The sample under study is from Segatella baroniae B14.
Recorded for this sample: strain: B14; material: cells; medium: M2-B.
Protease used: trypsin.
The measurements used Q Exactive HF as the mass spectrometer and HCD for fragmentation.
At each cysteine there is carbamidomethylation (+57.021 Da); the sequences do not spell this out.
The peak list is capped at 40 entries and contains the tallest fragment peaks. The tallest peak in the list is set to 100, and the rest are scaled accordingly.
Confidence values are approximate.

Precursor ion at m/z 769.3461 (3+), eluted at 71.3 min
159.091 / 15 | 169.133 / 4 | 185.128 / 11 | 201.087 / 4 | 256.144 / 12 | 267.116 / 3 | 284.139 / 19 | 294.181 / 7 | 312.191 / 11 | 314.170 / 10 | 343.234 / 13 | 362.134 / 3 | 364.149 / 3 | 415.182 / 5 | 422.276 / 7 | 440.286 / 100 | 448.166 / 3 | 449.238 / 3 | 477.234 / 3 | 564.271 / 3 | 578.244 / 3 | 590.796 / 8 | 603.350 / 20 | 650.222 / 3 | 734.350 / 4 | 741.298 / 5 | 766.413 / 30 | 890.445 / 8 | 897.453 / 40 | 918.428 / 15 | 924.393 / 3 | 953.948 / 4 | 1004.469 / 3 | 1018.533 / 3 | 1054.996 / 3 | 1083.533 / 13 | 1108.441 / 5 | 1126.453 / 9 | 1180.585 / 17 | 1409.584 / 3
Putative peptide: LAEYSSSADSDPWMYYPPVK (0.99)
Mods: none; Explained intensity: 84%; Taxon: Segatella baroniae; Precursor neutral mass: 2305.016 Da; Order not shown by the fragments: L1-A2, S6-D9, S10-D11, P18-K20
Assignments: y(3) 343.234, y(4) 440.286, y(5) 603.350, y(6) 766.413, y(7) 897.453, y(8) 1083.533, y(9) 1180.585, y(9)++ 590.796, b(2) 185.128, b(3) 314.170, b(4) 477.234, b(5) 564.271, b(9) 924.393, b(11) 1126.453, b(13) 1409.584, y(4)-H2O 422.276, b(11)-H2O 1108.441, a(4) 449.238, int(AE) 201.087, int(PW-CO) 256.144, int(PW) 284.139, int(PPV) 294.181, int(AEY) 364.149, int(PWM) 415.182, int(PWMY) 578.244, W immonium 159.091